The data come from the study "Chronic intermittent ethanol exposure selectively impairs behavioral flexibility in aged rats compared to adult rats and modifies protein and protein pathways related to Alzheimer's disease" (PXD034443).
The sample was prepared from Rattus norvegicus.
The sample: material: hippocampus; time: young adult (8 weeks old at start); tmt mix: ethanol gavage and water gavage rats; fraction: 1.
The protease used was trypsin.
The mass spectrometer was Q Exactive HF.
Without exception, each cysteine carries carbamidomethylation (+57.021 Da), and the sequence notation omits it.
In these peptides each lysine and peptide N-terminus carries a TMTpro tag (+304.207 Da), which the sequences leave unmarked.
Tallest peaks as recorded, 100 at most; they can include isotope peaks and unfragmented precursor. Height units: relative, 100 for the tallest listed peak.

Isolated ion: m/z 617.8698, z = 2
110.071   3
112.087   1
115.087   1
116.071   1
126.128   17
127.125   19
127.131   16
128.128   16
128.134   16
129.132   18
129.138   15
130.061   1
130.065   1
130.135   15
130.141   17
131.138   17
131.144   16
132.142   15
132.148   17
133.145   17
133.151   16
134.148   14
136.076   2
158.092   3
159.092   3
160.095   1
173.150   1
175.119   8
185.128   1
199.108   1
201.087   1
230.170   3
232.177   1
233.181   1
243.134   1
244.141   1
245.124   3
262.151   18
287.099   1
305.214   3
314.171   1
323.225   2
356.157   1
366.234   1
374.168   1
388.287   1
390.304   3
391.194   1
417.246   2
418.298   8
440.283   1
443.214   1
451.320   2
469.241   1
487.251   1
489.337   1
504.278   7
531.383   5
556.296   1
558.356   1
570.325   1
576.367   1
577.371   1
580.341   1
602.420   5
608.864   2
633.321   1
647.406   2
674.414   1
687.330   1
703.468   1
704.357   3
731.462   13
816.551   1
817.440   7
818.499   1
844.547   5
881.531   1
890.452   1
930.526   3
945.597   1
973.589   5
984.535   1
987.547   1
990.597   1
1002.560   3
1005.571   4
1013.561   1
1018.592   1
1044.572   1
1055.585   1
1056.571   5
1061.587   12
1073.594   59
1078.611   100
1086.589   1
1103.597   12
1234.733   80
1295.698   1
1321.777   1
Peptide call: LIAELESR
Est. probability: 0.99
Molecular formula: C48[13C]7H96N12[15N]2O17; Matched intensity: 65%; Bond coverage: 7 of 7; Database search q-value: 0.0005; Order not fixed by the main ion series: none
Peak assignments:
| m/z | ion |
|---|---|
| 112.087 | R-NH3 immonium |
| 126.128 | reporter |
| 127.125 | reporter |
| 127.131 | reporter |
| 128.128 | reporter |
| 128.134 | reporter |
| 129.132 | reporter |
| 129.138 | reporter |
| 130.135 | reporter |
| 130.141 | reporter |
| 131.138 | reporter |
| 131.144 | reporter |
| 132.142 | reporter |
| 132.148 | reporter |
| 133.145 | reporter |
| 133.151 | reporter |
| 134.148 | reporter |
| 158.092 | y1-NH3 |
| 175.119 | y1 |
| 244.141 | y2-H2O |
| 245.124 | y2-NH3 |
| 262.151 | y2 |
| 305.214 | whole tag |
| 314.171 | internal IAE |
| 374.168 | y3-NH3 |
| 390.304 | a1 |
| 391.194 | y3 |
| 418.298 | b1 |
| 443.214 | internal AELE |
| 487.251 | y4-NH3 |
| 504.278 | y4 |
| 531.383 | b2 |
| 602.420 | b3 |
| 608.864 | precursor-H2O^2+ |
| 633.321 | y5 |
| 687.330 | y6-NH3 |
| 703.468 | a4 |
| 704.357 | y6 |
| 731.462 | b4 |
| 816.551 | a5 |
| 817.440 | y7 |
| 844.547 | b5 |
| 945.597 | a6 |
| 973.589 | b6 |
| 1234.733 | precursor |